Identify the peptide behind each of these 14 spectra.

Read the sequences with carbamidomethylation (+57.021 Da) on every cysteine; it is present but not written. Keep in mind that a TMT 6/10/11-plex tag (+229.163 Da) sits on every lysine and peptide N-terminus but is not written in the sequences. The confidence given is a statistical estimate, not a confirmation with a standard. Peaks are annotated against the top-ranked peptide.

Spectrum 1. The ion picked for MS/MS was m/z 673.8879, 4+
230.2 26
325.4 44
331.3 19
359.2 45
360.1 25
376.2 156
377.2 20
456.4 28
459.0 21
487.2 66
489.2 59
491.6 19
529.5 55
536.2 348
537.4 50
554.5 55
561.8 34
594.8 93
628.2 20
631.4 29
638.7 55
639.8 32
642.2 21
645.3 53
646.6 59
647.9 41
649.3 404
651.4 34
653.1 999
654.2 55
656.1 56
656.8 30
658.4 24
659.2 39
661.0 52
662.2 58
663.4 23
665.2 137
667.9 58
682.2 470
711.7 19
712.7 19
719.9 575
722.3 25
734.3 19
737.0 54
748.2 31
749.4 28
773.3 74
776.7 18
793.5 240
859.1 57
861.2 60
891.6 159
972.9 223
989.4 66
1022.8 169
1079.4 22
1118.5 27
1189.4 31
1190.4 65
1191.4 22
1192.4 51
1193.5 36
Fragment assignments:
- 649.3: y3
- 536.2: y2
- 793.5: b11++
- 972.9: b14++
- 1022.8: b15++
- 891.6: b13++
- 376.2: y1
- 737.0: b10++
- 537.4: y2 isotope
- 359.2: y1-NH3
- 631.4: y3-H2O
- 377.2: y1 isotope
Rank 1: GKQESQEGVALPVYVICK
Match confidence: high
PTMs: only the fixed ones; Chemical formula: C112[13C]12H205N26[15N]3O34S; Theoretical neutral mass: 2691.5238 Da; Protein match: Adenylyltransferase and sulfurtransferase MOCS3 (Mocs3, A2BDX3); Taxon: Mus musculus

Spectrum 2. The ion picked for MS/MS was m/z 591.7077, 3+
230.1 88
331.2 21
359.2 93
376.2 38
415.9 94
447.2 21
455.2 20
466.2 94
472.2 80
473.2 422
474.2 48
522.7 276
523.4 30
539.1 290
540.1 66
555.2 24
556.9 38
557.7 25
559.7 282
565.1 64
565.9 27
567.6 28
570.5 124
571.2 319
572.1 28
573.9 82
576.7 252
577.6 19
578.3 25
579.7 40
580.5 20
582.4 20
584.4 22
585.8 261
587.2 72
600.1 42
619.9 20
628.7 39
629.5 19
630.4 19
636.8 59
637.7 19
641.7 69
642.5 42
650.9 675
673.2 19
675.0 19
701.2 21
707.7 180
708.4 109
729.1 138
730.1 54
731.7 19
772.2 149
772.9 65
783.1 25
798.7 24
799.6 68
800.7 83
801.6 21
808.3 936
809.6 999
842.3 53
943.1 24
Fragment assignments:
- 650.9: b7++
- 473.2: y2
- 522.7: y5++
- 585.8: p-H2O+++
- 707.7: y8++
- 729.1: b4
- 466.2: y4++
- 415.9: y3++
- 359.2: b1 or y1-NH3
- 472.2: b2 or b6++
- 587.2: y6++
- 730.1: b4 isotope
- 842.3: b5
- 474.2: y2 isotope
- 600.1: b3
- 376.2: y1
- 331.2: a1
Rank 1: ELQELTKPK
Match confidence: high
PTMs: only the fixed ones; Chemical formula: C72[13C]12H144N15[15N]3O22; Theoretical neutral mass: 1772.1016 Da; Protein match: Transmembrane protein 169 (Tmem169, Q8BG50); Taxon: Mus musculus

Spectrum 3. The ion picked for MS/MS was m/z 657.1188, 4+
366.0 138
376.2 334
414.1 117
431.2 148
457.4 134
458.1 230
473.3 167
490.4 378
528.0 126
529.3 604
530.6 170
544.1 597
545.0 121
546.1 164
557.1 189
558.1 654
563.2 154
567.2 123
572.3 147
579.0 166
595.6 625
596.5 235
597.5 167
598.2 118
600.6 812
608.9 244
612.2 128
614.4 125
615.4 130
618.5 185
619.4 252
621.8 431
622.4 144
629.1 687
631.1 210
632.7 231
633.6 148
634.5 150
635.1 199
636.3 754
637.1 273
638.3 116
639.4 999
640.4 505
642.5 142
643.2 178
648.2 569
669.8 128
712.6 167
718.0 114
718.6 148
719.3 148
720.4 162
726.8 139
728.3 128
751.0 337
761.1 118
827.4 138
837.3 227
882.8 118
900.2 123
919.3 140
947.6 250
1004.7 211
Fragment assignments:
- 490.4: y2
- 376.2: y1
- 619.4: y3
- 947.6: b15++
- 718.6: y10++
- 919.3: b14++
- 827.4: b6
- 457.4: b2
- 900.2: y13++
Rank 1: QVVDGVSYLLQEIYGIENK
Match confidence: fairly high
PTMs: only the fixed ones; Chemical formula: C114[13C]8H195N25[15N]2O36; Theoretical neutral mass: 2624.4467 Da; Protein match: E3 ubiquitin ligase Rnf157 (Rnf157, Q3TEL6); Taxon: Mus musculus

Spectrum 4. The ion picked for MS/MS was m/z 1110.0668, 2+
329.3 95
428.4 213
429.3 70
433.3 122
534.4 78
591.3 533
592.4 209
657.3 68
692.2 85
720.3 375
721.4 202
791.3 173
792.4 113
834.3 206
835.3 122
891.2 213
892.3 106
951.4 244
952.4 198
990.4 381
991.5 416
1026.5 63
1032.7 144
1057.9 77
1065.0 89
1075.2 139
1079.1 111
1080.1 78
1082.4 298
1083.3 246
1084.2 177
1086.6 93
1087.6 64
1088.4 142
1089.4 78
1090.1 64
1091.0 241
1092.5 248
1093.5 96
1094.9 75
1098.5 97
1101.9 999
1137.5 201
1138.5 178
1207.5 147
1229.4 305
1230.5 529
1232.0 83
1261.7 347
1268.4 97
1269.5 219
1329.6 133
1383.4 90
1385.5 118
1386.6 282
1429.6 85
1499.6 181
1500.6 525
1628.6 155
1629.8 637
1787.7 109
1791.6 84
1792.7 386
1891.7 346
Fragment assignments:
- 1101.9: p-NH3++
- 591.3: y4 or b3
- 990.4: b7
- 720.3: y5 or b4
- 1229.4: y9
- 1082.4: y8
- 1083.3: y8 isotope
- 951.4: y7
- 891.2: b6
- 428.4: b2
- 834.3: b5
- 1137.5: b8
- 1499.6: y12 or b11
- 1138.5: b8 isotope
- 791.3: y6
- 1628.6: y13 or b12
- 433.3: y2
- 835.3: b5 isotope
- 1385.5: y11
- 792.4: y6 isotope
- 892.3: b6 isotope
- 1268.4: b9
- 329.3: b1
- 692.2: a4
- 1791.6: y14
- 534.4: y3
- 429.3: b2 isotope
Rank 1: VVYENGVFMCAEGTGK
Match confidence: high
PTMs: only the fixed ones; Chemical formula: C92[13C]8H157N21[15N]2O29S2; Theoretical neutral mass: 2218.1168 Da; Protein match: Dihydropyrimidinase-related protein 5 (Dpysl5, Q9EQF6); Taxon: Mus musculus

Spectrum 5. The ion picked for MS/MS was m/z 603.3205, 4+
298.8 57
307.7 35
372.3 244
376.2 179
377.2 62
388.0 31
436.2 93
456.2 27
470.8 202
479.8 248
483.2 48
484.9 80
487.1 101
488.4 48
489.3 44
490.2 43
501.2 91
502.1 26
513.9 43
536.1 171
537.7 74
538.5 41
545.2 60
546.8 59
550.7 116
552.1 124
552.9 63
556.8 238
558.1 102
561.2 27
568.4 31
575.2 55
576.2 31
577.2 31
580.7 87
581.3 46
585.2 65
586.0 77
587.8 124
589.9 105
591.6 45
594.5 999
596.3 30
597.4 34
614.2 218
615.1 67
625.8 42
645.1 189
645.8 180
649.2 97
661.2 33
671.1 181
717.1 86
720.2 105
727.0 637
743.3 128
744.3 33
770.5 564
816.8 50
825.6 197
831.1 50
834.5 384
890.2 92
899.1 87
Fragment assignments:
- 727.0: y12++
- 770.5: y13++
- 834.5: y14++
- 372.3: a2 or b5++
- 556.8: y14+++
- 825.6: y14-H2O++
- 671.1: y17+++
- 645.8: y11++
- 743.3: b5
- 501.2: b3
- 899.1: y15++
- 744.3: b5 isotope
- 502.1: b3 isotope
Rank 1: VATLEQSYEALCELAATRR
Match confidence: high
PTMs: only the fixed ones; Chemical formula: C100[13C]4H173N28[15N]O34S; Theoretical neutral mass: 2409.2525 Da; Protein match: Spectrin beta chain (Sptbn2, Q68FG2); Taxon: Mus musculus

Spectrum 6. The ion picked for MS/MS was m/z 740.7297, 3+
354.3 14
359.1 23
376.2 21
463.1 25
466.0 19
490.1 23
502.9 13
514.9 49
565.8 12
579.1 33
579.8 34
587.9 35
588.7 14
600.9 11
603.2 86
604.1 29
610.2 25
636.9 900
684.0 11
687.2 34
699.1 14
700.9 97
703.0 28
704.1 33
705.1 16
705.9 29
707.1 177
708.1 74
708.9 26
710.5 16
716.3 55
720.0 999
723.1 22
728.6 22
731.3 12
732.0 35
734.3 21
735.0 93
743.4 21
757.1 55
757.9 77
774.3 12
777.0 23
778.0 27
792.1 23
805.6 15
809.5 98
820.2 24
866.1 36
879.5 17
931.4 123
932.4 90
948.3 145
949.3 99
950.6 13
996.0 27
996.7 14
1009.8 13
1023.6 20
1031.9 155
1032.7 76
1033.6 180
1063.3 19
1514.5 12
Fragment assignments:
- 636.9: b9++
- 707.1: y4
- 948.3: y6
- 931.4: y14++
- 949.3: y6 isotope
- 809.5: y12++
- 700.9: b10++
- 603.2: b3
- 708.1: y4 isotope
- 866.1: y13++
- 732.0: y10++
- 579.1: b8++
- 604.1: b3 isotope
- 463.1: y2
- 610.2: y3
- 820.2: y5
- 490.1: b2
- 376.2: y1
Rank 1: EMIPGRDEDQLPFSK
Match confidence: high
PTMs: only the fixed ones; Chemical formula: C92[13C]8H160N22[15N]2O30S; Theoretical neutral mass: 2219.1662 Da; Protein match: Kinase suppressor of Ras 1 (Ksr1, Q61097); Taxon: Mus musculus

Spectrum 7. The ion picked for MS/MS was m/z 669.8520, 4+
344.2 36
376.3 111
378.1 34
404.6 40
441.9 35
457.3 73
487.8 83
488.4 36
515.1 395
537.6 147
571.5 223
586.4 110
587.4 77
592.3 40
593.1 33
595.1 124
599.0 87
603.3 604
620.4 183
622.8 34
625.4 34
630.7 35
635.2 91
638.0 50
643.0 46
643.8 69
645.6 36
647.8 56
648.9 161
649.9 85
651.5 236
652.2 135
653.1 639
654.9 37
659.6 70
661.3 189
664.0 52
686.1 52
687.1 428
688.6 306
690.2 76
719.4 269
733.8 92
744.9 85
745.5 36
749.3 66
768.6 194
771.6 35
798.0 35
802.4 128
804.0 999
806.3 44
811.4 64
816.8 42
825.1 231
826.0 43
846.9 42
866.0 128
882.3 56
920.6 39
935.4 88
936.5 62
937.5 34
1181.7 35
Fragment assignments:
- 653.1: y9++
- 687.1: b12++
- 515.1: y7++
- 688.6: y10++
- 651.5: b11++
- 825.1: b14++
- 571.5: y8++
- 768.6: b13++ or y19+++
- 537.6: b9++
- 802.4: y12++
- 595.1: b10++
- 376.3: y1
- 744.9: y11++
- 487.8: b8++
- 811.4: b7
Rank 1: GSSGPPVYVDLAYIPNHCSGK
Match confidence: fairly high
PTMs: only the fixed ones; Chemical formula: C114[13C]8H188N28[15N]2O35S; Theoretical neutral mass: 2675.3783 Da; Protein match: Microtubule-associated protein 1A (Map1a, Q9QYR6); Taxon: Mus musculus

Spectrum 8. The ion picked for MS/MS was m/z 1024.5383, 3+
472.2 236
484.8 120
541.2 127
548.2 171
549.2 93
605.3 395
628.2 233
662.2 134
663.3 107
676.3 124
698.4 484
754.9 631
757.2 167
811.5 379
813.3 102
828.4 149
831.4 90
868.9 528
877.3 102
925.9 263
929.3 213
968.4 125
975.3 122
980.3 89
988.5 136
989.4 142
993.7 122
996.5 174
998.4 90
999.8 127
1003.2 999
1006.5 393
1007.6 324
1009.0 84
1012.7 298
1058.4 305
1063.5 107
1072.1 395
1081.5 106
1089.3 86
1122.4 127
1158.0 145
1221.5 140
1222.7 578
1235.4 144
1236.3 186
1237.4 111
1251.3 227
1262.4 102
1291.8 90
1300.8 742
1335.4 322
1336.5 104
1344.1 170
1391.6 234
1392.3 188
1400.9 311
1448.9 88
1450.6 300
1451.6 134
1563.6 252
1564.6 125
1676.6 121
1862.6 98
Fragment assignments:
- 1300.8: b21++
- 754.9: b11++
- 1222.7: b19++
- 868.9: b13++
- 698.4: b10++
- 605.3: b9++
- 1072.1: b16++
- 811.5: b12++
- 1335.4: y12
- 1400.9: b23++
- 1058.4: y10
- 1450.6: y13
- 925.9: b14++
- 1563.6: y14
- 472.2: y4
- 1391.6: b23-H2O++
- 628.2: y6
- 1251.3: b20++
- 929.3: y9
- 996.5: y17++
- 1344.1: b22++
- 757.2: y7
- 828.4: y8
- 1158.0: b18++
- 1221.5: y11
- 1451.6: y13 isotope
- 541.2: b8++
- 1122.4: b17++
- 1564.6: y14 isotope
- 968.4: b7
- 1676.6: y15
- 484.8: b7++
- 1081.5: b8
- 1336.5: y12 isotope
- 813.3: b6-H2O
- 1862.6: y16
- 831.4: b6
- 998.4: b15-H2O++
Rank 1: SSLLNSHLQWLLDNYETAEGVSLPR
Match confidence: high
PTMs: only the fixed ones; Chemical formula: C134[13C]4H216N35[15N]O43; Theoretical neutral mass: 3070.5927 Da; Protein match: Transcription factor RFX3 (Rfx3, P48381); Taxon: Mus musculus

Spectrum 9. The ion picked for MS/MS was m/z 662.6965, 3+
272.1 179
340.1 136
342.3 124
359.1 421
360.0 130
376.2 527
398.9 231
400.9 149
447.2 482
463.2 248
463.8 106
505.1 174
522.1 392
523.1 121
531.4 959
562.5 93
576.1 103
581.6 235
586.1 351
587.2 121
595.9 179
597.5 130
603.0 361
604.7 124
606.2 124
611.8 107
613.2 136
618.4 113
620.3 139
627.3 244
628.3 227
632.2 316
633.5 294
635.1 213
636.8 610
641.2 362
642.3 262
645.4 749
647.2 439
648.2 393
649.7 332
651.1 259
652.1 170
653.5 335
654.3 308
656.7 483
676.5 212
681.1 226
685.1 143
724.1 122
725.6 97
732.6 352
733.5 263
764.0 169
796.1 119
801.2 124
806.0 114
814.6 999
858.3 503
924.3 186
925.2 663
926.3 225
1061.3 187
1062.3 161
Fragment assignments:
- 814.6: b12++
- 531.4: y9++
- 925.2: b6
- 858.3: b13++
- 656.7: p-H2O+++
- 359.1: y3
- 522.1: y4
- 732.6: b11++
- 586.1: b3
- 926.3: b6 isotope
- 635.1: y5
- 676.5: b10++
- 1061.3: y9
- 272.1: y2
- 595.9: y10++
- 505.1: y4-NH3
- 360.0: y3 isotope
- 587.2: b3 isotope
- 523.1: y4 isotope
- 611.8: b9++
- 562.5: b8++
Rank 1: DLQPLEPTVELYSPR
Match confidence: high
PTMs: only the fixed ones; Chemical formula: C87[13C]4H145N20[15N]O28; Theoretical neutral mass: 1985.0672 Da; Protein match: Tau-tubulin kinase 2 (Ttbk2, Q3UVR3); Taxon: Mus musculus

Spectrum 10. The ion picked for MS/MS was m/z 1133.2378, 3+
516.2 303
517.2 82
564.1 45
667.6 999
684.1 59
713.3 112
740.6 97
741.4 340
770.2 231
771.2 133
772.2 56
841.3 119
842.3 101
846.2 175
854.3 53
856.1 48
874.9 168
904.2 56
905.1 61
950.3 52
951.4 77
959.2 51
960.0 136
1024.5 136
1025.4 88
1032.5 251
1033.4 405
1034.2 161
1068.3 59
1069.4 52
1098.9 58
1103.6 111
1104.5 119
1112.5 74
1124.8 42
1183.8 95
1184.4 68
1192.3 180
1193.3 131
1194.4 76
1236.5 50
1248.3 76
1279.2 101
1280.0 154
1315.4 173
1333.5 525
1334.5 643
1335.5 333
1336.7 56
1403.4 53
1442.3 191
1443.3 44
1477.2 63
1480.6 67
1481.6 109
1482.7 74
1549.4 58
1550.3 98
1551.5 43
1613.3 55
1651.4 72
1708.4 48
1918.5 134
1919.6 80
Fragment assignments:
- 667.6: y14++
- 1333.5: y14
- 1033.4: b17++
- 516.2: b3
- 1032.5: b8
- 770.2: y8
- 1192.3: b9
- 846.2: y17++
- 874.9: y18++
- 771.2: y8 isotope
- 1193.3: b9 isotope
- 841.3: y9
- 713.3: y7
- 1103.6: y22++
- 1279.2: b22++
- 740.6: y15++
- 1183.8: y23++
- 1480.6: y15
- 684.1: b5
- 1068.3: y11
- 904.2: b7
- 950.3: b16-H2O++
- 959.2: b16++
- 1236.5: y13
Rank 1: NTAPAGYQCPSCNGPIFPPANLAGPVASALR
Match confidence: high
PTMs: only the fixed ones; Chemical formula: C146[13C]4H234N41[15N]O44S2; Theoretical neutral mass: 3396.6910 Da; Protein match: Zinc finger protein-like 1 (Zfpl1, Q9DB43); Taxon: Mus musculus

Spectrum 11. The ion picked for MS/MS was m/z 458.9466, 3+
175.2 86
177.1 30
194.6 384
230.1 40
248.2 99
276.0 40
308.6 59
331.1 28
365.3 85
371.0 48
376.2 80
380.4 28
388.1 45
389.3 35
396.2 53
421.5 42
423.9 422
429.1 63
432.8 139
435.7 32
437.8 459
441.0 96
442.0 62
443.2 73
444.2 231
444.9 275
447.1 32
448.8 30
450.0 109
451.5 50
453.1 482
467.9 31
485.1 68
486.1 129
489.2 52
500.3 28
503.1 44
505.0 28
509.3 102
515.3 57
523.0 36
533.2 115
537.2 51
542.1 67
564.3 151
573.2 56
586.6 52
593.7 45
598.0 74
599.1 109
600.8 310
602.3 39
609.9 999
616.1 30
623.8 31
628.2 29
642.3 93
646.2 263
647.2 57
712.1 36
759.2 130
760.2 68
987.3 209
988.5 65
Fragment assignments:
- 453.1: p-H2O+++
- 194.6: y3++
- 600.8: b9++
- 646.2: b4
- 987.3: b7
- 759.2: b5
- 486.1: y4-NH3
- 533.2: b3
- 175.2: y1
- 365.3: y6++
- 760.2: b5 isotope
- 308.6: y5++
- 647.2: b4 isotope
- 388.1: y3
- 503.1: y4
- 616.1: y5
- 628.2: b4-H2O
Rank 1: TTTILLDGRR
Match confidence: high
PTMs: only the fixed ones; Chemical formula: C56[13C]4H108N17[15N]O18; Theoretical neutral mass: 1373.8194 Da

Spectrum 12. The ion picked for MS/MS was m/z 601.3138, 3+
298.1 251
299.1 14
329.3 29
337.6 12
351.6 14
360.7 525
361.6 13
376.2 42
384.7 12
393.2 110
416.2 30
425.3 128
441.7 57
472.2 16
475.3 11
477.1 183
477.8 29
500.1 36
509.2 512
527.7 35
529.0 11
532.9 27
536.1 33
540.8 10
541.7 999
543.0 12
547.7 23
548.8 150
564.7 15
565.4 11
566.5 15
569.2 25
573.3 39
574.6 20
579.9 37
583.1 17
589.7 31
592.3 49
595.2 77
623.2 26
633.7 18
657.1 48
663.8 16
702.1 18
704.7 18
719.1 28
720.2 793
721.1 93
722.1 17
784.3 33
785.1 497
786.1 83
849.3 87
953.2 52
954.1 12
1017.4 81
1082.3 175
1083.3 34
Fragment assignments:
- 541.7: b10++
- 720.2: y4
- 360.7: y4++
- 509.2: y7++
- 785.1: b7
- 477.1: b9++
- 1082.3: b10
- 425.3: y5++
- 393.2: b7++
- 721.1: y4 isotope
- 849.3: y5
- 786.1: b7 isotope
- 1017.4: y7
- 595.2: p-H2O+++
- 441.7: b8++
- 953.2: b9
- 657.1: b6
- 376.2: y1
- 573.3: y8++
- 500.1: y7-H2O++
- 1083.3: b10 isotope
- 536.1: y2
- 623.2: y3
- 954.1: b9 isotope
Rank 1: GAGGGQQPAEPSCK
Match confidence: high
PTMs: only the fixed ones; Chemical formula: C69[13C]8H126N20[15N]2O25S; Theoretical neutral mass: 1800.9194 Da; Protein match: Alpha-2A adrenergic receptor (Adra2a, Q01338); Taxon: Mus musculus

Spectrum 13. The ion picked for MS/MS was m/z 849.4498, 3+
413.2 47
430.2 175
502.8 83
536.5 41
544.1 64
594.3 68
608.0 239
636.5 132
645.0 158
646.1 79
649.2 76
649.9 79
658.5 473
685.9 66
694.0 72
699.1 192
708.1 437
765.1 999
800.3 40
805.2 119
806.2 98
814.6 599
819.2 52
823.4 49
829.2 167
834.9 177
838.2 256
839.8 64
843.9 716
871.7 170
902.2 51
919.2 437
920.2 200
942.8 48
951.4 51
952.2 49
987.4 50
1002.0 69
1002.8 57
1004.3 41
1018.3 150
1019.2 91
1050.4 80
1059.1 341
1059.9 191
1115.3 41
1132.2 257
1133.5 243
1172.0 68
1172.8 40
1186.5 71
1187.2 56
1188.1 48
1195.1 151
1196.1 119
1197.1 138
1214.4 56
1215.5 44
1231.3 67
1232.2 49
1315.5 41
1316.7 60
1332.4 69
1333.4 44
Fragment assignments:
- 765.1: b12++
- 814.6: b13++
- 658.5: b10++
- 708.1: b11++
- 919.2: y8
- 1059.1: b17++
- 1132.2: y10
- 608.0: b9++
- 920.2: y8 isotope
- 699.1: b11-H2O++ or b11-NH3++
- 430.2: y4
- 871.7: b14++
- 829.2: b5-NH3
- 645.0: y6
- 1018.3: y9
- 805.2: y7
- 1019.2: y9 isotope
- 502.8: b7++
- 646.1: y6 isotope
- 1332.4: y12
- 1002.0: b16++
- 1231.3: y11
- 544.1: y5
- 951.4: b15++
- 902.2: y8-NH3
- 987.4: b7-NH3
- 1232.2: y11 isotope
- 1333.4: y12 isotope
- 1004.3: b7
Rank 1: YLRPSASPITVNVNCTNPGTR
Match confidence: high
PTMs: only the fixed ones; Chemical formula: C106[13C]4H181N32[15N]O34S; Theoretical neutral mass: 2545.3274 Da; Protein match: TRPM8 channel-associated factor 1 (Tcaf1, Q8BNE1); Taxon: Mus musculus

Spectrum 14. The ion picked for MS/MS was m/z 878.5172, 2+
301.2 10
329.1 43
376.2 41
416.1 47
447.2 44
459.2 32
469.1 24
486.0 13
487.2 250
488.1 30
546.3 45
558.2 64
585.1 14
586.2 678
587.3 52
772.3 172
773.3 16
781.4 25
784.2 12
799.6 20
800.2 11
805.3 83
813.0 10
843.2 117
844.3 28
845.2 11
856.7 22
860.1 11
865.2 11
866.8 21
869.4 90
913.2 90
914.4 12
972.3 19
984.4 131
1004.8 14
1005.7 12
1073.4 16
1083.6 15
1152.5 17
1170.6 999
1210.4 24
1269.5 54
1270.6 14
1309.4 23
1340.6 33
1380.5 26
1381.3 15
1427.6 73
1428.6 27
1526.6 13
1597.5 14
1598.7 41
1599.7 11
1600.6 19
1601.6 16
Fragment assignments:
- 1170.6: y9
- 586.2: b4
- 487.2: b3
- 772.3: y5
- 984.4: b8
- 843.2: y6
- 869.4: p-H2O++
- 913.2: b7
- 1427.6: y12
- 558.2: a4
- 1269.5: y10
- 587.3: b4 isotope
- 416.1: b2
- 546.3: y3
- 447.2: y2
- 329.1: b1
- 376.2: y1
- 1340.6: y11
- 459.2: a3
- 488.1: b3 isotope
- 844.3: y6 isotope
- 1428.6: y12 isotope
- 1380.5: b12
- 1210.4: b10
- 469.1: b3-H2O
- 1309.4: b11
- 773.3: y5 isotope
- 1270.6: y10 isotope
- 914.4: b7 isotope
Rank 1: VSAVPTEAPEVAK
Match confidence: high
PTMs: only the fixed ones; Chemical formula: C73[13C]8H136N16[15N]2O24; Theoretical neutral mass: 1755.0184 Da; Protein match: Protein unc-13 homolog A (Unc13a, Q4KUS2); Taxon: Mus musculus

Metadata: Biological source: Mus musculus. Protease for the digest: trypsin. Tandem mass spectra were obtained by CID. Expect fragment mass errors of up to 0.5 m/z.